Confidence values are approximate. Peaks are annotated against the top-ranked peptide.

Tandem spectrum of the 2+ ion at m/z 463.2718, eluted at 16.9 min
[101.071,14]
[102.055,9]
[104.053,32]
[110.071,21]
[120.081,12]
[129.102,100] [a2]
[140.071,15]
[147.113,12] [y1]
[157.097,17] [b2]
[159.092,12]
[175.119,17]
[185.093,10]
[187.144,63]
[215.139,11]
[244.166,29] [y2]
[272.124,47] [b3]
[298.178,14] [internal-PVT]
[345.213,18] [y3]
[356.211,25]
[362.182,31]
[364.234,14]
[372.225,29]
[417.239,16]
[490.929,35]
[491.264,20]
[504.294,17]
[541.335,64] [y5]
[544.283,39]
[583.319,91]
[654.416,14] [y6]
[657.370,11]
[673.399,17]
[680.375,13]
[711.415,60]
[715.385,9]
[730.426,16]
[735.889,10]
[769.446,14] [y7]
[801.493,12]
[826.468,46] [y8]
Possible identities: {"VGDIPVTPK": "99%"}
PTMs: none
Calculated monoisotopic mass: 924.5280 Da
Precursor mass error: +1.1 ppm
Explained intensity: 36%
Bonds covered: 7 of 8
Protein: Cobalt ABC transporter, ATPase subunit (Amuc_1198, B2URD8)
Species: Akkermansia muciniphila
Precursor neutral mass: 924.529 Da

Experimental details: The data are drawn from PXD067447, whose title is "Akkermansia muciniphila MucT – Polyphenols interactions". The material is from Akkermansia muciniphila ATCC BAA-835. Recorded for this sample: strain: MucT (ATCC BAA-835); material: cells; medium: basal medium; treatment: vehicle control; time: 12 h. Protease: trypsin. MS instrument: Orbitrap Exploris 480 | fragmentation: HCD.